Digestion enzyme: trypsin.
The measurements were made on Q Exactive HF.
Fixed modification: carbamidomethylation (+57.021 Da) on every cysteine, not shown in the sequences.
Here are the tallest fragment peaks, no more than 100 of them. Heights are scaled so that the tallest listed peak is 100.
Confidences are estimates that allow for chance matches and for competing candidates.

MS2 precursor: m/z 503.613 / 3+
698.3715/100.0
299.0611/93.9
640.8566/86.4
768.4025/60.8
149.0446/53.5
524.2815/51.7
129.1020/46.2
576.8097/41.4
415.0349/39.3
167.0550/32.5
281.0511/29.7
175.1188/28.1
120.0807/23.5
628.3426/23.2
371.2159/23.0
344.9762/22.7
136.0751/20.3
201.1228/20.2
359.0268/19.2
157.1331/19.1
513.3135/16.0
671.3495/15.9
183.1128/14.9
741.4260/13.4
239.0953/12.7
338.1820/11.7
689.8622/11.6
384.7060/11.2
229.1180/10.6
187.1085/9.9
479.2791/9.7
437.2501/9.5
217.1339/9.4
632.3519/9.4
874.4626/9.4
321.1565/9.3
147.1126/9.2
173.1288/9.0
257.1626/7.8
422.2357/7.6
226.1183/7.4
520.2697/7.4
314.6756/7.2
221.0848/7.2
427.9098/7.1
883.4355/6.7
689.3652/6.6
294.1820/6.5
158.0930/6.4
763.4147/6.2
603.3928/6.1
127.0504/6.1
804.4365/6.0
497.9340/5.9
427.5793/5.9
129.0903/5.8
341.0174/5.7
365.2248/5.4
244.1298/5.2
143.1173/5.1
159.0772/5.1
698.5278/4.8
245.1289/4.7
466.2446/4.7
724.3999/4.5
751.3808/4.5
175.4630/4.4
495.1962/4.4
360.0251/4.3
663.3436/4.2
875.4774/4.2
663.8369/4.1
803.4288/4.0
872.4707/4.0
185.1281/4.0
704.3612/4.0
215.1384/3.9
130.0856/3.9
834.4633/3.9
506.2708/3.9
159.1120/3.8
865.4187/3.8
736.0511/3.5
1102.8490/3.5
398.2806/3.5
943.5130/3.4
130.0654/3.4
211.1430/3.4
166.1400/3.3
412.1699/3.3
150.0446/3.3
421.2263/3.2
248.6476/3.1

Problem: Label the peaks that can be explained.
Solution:
  120.08 immonium F
  136.08 immonium Y
  158.09 y1-17
  159.11 int. SV-28
  175.12 y1
  187.11 int. SV
  201.12 a2
  217.13 int. PF-28
  229.12 b2
  244.13 int. DK
  245.13 int. PF
  321.16 y2-17
  338.18 y2
  371.22 b6^2
  384.71 y6^2
  437.25 y3
  497.93 p-17^3
  506.27 y4-18
  513.31 int. DKLR
  520.27 y8^2
  524.28 y4
  576.81 y9^2
  640.86 y10^2
  671.35 y5
  689.37 y11-18^2
  689.86 y11-17^2
  698.37 y11^2
  724.40 b6-17
  741.43 b6
  751.38 y6-17
  768.40 y6
  865.42 y7-18
  883.44 y7

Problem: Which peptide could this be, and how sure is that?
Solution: LDKLRDPFSVYR [very strong, 99%]

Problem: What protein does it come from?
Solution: succinate dehydrogenase (A0A3G2FPM7), residues 99 to 110.

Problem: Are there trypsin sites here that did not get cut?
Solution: n = 2; after K3 and R5.

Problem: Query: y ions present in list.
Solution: y1, y2, y3, y4, y5, y6, y7, y8, y9, y10 and y11.

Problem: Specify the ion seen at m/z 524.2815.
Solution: That peak, m/z 524.2815, is y4: the last 4 residues (SVYR), charge 1+.